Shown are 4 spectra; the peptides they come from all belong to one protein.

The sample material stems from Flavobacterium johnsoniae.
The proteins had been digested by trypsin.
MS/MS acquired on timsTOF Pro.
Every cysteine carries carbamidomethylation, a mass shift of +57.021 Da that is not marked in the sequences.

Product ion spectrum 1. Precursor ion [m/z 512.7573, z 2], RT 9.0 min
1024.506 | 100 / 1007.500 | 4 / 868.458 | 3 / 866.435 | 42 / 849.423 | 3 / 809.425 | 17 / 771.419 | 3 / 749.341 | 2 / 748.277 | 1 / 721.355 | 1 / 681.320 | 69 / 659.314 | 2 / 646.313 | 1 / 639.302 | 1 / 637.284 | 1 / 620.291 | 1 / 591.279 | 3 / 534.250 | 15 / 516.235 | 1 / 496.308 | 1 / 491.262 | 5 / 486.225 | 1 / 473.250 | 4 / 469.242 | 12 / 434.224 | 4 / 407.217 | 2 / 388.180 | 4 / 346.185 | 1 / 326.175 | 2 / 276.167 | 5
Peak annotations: 276.17: y2; 388.18: y3-NH3; 469.24: y8^2; 473.25: b5-H2O; 491.26: b5; 516.24: y4-H2O; 534.25: y4; 681.32: y5; 721.36: a7; 749.34: b7; 809.43: y6; 849.42: y7-NH3; 866.44: y7; 1024.51: p
Leading candidate: SAGKFEETR
ID confidence: near certain
Alternative assignments: none close

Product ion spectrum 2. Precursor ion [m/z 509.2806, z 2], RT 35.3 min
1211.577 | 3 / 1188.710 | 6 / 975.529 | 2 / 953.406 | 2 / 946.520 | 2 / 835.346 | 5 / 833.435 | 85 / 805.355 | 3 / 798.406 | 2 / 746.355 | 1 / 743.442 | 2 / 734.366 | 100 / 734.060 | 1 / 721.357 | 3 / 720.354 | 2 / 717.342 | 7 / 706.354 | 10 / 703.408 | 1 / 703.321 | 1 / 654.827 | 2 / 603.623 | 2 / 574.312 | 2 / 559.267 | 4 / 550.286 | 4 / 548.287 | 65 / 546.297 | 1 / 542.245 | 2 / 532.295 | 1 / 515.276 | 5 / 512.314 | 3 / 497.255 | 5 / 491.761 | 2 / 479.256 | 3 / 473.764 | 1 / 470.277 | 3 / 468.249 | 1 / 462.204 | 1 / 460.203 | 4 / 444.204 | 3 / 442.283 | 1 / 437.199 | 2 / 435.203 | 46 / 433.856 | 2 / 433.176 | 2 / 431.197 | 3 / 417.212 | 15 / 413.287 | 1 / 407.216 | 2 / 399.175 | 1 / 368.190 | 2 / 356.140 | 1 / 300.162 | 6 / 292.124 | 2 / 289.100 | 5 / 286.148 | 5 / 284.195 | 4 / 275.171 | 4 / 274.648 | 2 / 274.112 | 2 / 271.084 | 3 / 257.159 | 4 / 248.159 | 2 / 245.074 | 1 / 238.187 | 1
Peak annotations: 257.16: y2-H2O; 274.65: y4^2; 275.17: y2; 284.20: b3; 435.20: y3; 442.28: a4; 460.20: int WLC; 470.28: b4; 473.76: y7^2; 548.29: y4; 559.27: int VWLC; 717.34: y5-NH3; 734.37: y5; 833.44: y6; 946.52: y7
Leading candidate: AIVWLCQK
ID confidence: near certain
Alternative assignments: none close

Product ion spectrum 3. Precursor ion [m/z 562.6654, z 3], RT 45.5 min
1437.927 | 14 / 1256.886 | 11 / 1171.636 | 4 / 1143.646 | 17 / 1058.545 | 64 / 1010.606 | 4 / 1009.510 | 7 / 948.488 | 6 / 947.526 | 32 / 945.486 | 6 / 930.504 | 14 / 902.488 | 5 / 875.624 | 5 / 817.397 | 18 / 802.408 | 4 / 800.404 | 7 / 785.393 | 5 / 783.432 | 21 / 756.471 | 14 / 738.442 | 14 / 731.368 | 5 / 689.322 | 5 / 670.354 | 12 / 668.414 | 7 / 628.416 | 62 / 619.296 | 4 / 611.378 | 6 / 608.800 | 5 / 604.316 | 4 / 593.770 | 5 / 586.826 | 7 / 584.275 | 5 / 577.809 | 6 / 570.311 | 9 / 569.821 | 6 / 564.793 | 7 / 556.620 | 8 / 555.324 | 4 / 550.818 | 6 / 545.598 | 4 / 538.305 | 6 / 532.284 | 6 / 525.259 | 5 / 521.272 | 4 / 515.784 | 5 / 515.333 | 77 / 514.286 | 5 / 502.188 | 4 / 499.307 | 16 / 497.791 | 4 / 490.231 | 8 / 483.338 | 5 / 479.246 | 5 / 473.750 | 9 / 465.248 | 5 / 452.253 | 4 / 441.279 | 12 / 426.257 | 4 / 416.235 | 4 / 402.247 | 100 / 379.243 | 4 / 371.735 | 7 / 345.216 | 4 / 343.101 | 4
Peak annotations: 402.25: y4; 441.28: b4; 515.33: y5; 521.27: b10-NH3^2; 538.31: b6-NH3; 555.32: b6; 577.81: b11-NH3^2; 611.38: y6-NH3; 628.42: y6; 668.41: b7; 756.47: y7; 783.43: b8; 930.50: b9; 1058.55: b10; 1143.65: a11; 1171.64: b11
Leading candidate: IKQAGGLDFQLLGIGR
ID confidence: near certain
Alternative assignments: none close

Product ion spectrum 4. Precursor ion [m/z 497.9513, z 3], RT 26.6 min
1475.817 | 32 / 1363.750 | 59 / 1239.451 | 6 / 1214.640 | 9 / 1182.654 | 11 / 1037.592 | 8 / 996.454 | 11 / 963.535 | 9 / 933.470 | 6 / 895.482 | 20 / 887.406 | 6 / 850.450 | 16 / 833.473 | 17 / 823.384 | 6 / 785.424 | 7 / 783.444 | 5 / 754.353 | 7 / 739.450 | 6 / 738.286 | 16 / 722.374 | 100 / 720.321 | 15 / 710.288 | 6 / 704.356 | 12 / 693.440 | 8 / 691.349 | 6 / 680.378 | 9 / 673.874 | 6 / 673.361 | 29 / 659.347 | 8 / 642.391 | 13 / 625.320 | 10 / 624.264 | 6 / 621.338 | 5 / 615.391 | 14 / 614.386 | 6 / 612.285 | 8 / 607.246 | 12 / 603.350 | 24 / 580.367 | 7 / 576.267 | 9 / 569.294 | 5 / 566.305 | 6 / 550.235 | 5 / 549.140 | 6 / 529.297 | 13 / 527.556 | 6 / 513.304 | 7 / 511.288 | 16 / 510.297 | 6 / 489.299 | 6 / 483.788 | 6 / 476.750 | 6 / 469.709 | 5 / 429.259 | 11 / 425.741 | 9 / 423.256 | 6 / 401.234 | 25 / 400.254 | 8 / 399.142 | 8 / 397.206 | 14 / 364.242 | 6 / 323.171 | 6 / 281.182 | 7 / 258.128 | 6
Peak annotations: 397.21: y3; 400.25: b4; 425.74: y7^2; 510.30: y4; 511.29: b5-H2O; 529.30: b5; 576.27: int PDISY; 603.35: y10^2; 614.39: a6; 625.32: y5; 642.39: b6; 673.36: b12^2; 673.87: y12-NH3^2; 704.36: y6-H2O; 722.37: y6; 850.45: y7; 963.54: y8; 1182.65: b11; 1363.75: y12
Leading candidate: KSALEIKPDISYK
ID confidence: near certain
Alternative assignments: none close

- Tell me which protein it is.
  Glucosamine-6-phosphate deaminase (nagB, A0A1M5IBR7).

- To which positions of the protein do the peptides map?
  KSALEIKPDISYK (26-38), SAGKFEETR (39-47), IKQAGGLDFQLLGIGR (176-191), AIVWLCQK (319-326).

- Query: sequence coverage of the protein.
  Sequence coverage: 46/670 residues, 7%.